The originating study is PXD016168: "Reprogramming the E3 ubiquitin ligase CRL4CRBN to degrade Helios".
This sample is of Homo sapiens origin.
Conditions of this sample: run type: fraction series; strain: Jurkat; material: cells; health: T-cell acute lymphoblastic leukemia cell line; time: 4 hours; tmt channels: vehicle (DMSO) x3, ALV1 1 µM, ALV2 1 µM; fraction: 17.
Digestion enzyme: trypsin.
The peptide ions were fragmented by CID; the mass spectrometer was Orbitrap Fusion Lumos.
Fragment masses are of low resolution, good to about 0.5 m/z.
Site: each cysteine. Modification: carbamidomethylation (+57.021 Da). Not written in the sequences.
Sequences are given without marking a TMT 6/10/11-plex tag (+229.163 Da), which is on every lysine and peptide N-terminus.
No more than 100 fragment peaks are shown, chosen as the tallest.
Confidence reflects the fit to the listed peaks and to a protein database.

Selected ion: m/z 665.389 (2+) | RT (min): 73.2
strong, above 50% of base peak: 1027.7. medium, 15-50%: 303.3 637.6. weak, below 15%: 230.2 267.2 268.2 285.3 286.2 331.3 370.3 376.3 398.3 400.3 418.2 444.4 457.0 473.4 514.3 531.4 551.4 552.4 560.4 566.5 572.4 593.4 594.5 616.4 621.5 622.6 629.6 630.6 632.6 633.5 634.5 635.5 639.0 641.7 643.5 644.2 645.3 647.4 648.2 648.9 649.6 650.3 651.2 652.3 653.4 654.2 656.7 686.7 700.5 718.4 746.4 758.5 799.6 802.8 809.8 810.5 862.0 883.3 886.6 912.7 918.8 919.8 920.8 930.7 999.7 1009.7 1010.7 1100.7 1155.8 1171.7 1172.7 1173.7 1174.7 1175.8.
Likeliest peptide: TLQQVLDQR (prob. 0.99)
Modified residues: only the fixed ones
Formula: C54[13C]4H101N16[15N]O18
Monoisotopic mass: 1328.7615 Da
Species: Homo sapiens
Precursor neutral mass: 1328.763 Da
Identified fragments:
y2-18 285.3
y2-17 286.2
y2 303.3
b1 331.3
b2 444.4
b3 572.4
y5 630.6
prec-18^2 656.7
b4 700.5
y6 758.5
b5 799.6
y7 886.6
b6 912.7
b7 1027.7
b8 1155.8